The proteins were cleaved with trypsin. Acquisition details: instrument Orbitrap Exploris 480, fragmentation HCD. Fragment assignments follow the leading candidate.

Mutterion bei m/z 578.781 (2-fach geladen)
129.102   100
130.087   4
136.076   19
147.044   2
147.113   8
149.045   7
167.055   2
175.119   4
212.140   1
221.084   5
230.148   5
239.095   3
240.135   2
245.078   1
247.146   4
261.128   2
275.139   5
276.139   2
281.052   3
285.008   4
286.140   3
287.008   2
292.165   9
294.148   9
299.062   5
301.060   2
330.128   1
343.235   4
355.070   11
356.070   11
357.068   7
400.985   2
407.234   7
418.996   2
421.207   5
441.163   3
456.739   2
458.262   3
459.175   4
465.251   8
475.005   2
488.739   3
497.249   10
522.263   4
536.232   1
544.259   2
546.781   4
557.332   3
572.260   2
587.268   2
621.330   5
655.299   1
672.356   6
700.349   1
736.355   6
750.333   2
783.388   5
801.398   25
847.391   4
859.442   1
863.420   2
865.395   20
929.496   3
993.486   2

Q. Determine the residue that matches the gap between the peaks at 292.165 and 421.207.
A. The two peaks differ by 129.042; this matches glutamate (E), residue mass 129.043.

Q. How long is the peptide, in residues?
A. The peptide has 9 residues.

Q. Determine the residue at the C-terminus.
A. K = lysine.

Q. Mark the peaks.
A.
m/z 129.102: y(1)-H2O
m/z 130.087: y(1)-NH3
m/z 136.076: Imm-Y
m/z 147.113: y(1)
m/z 230.148: y(2)-CH4SO
m/z 275.139: b(2)-NH3
m/z 276.139: y(2)-H2O
m/z 292.165: b(2)
m/z 294.148: y(2)
m/z 330.128: internal-DVD
m/z 343.235: y(3)-CH4SO
m/z 407.234: y(3)
m/z 421.207: b(3)
m/z 458.262: y(4)-CH4SO
m/z 459.175: internal-EDVD
m/z 465.251: y(8)-CH4SO²⁺
m/z 488.739: y(8)-NH3²⁺
m/z 497.249: y(8)²⁺
m/z 522.263: y(4)
m/z 536.232: b(4)
m/z 546.781: parent-CH4SO²⁺
m/z 557.332: y(5)-CH4SO
m/z 621.330: y(5)
m/z 672.356: y(6)-CH4SO
m/z 736.355: y(6)
m/z 750.333: b(6)
m/z 801.398: y(7)-CH4SO
m/z 847.391: y(7)-H2O
m/z 863.420: b(7)
m/z 865.395: y(7)
m/z 929.496: y(8)-CH4SO
m/z 993.486: y(8)

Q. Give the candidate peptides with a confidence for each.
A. YKEDVDLM[+15.9949]K
P(correct): 0.99